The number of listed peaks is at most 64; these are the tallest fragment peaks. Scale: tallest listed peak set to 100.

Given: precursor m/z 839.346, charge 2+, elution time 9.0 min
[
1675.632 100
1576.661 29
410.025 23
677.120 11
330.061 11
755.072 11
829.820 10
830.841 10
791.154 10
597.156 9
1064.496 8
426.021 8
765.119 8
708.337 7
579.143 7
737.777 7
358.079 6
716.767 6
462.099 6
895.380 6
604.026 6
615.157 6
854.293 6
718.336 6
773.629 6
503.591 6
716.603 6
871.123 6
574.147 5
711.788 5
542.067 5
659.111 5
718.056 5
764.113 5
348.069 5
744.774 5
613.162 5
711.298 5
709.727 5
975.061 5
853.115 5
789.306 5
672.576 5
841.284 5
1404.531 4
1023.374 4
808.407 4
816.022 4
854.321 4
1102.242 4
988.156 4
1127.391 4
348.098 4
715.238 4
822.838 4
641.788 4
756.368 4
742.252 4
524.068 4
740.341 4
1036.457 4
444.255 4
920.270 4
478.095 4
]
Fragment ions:
y9	1064.496
y11^2+	711.298
b5	742.252
y11-17	1404.531
p-17^2+	830.841
Matches:
  QQNY[Phospho]QQTSQETSR | 0.90
Share of listed intensity explained: 6% | Bond coverage: 3 of 12 | Protein: Retinoic acid-induced protein 1 (RAI1, Q7Z5J4) | Organism: Homo sapiens | Observed mass: 1676.677 Da

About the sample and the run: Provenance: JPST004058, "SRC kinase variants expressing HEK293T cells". organism=Homo sapiens. Conditions of this sample: strain: HEK293T; material: cell lysate; extract: TiO2 phosphopeptide enrichment. The proteins were cleaved with trypsin.